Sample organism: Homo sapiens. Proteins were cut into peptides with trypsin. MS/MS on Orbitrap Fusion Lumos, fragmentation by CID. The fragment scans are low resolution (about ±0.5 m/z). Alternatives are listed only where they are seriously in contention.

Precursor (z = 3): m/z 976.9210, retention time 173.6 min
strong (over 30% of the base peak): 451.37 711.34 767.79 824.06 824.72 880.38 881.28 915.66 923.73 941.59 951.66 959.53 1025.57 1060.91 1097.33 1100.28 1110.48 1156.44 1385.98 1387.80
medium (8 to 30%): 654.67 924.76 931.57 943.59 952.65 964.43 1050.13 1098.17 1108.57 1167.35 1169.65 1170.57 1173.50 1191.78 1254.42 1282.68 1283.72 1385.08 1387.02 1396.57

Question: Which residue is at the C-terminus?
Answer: Arginine, i.e. R.

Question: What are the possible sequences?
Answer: (+304.21)-QDTLLK(+304.21)LLILSMAAVLSFSTR
Reliability: 99%

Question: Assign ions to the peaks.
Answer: y8 at 880.38, y9 at 951.66, y11 at 1169.65, y12 at 1282.68, b6++ at 654.67, b7++ at 711.34, b8++ at 767.79, b9++ at 824.06, b13++ at 1025.57, b14++ at 1060.91, b15++ at 1110.48, b18++ at 1283.72, y9 isotope at 952.65

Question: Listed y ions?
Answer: y8, y9, y11 and y12.

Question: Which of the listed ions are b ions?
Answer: b6, b7, b8, b9, b13, b14, b15 and b18.

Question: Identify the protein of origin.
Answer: Dolichyl-diphosphooligosaccharide--protein glycosyltransferase subunit STT3A (STT3A, P46977), residues 14 to 34.

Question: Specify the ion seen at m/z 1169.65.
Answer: m/z 1169.65 is identified as y11, representing the last 11 residues (SMAAVLSFSTR), charge 1+.